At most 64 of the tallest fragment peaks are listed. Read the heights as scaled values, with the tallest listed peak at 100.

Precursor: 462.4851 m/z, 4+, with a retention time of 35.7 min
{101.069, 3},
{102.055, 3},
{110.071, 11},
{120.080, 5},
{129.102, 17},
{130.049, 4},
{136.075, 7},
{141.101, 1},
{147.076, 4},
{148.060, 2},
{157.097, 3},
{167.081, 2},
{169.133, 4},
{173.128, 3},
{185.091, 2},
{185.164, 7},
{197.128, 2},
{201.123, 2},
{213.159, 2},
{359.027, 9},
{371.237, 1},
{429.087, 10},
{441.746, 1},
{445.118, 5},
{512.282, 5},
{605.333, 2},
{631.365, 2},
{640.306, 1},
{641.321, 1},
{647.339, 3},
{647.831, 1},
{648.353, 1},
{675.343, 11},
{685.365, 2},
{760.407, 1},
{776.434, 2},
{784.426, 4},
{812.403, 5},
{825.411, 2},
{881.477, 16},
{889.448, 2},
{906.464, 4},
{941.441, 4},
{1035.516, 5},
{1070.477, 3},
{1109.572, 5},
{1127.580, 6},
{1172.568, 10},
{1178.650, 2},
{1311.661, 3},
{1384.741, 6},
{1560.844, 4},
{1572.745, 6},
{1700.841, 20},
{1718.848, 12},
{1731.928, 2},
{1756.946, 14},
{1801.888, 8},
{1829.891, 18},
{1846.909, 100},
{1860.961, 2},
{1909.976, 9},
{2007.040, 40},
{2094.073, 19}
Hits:
* (ac)-ARELYHEEFARAGKQ 0.99
Molecular formula: C81H123N25O25
Calculated mass: 1845.9122 Da
Intensity explained: 45%
Bonds covered: 7 of 14
Protein: Scinderin (SCIN, Q9Y6U3)
Measured neutral mass: 1845.911 Da
Residues whose order the peaks leave open: A1-L4, F9-G13
Fragment ions: parent 1846.909; b14 1700.841; b5 675.343; Imm-H 110.071; y10 1172.568; Imm-Y 136.075; b13 1572.745; y9 1035.516; Imm-F 120.080; b6 812.403; b4 512.282; y1 147.076; y1-NH3 130.049; y8 906.464; b7 941.441; b8 1070.477; Imm-Q 101.069; Imm-E 102.055; y8-NH3 889.448; y7-NH3 760.407

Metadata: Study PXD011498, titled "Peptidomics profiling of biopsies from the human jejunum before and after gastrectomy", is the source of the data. Origin (species): Homo sapiens. Protease treatment was omitted before the peptides were measured. Instrument | Q Exactive.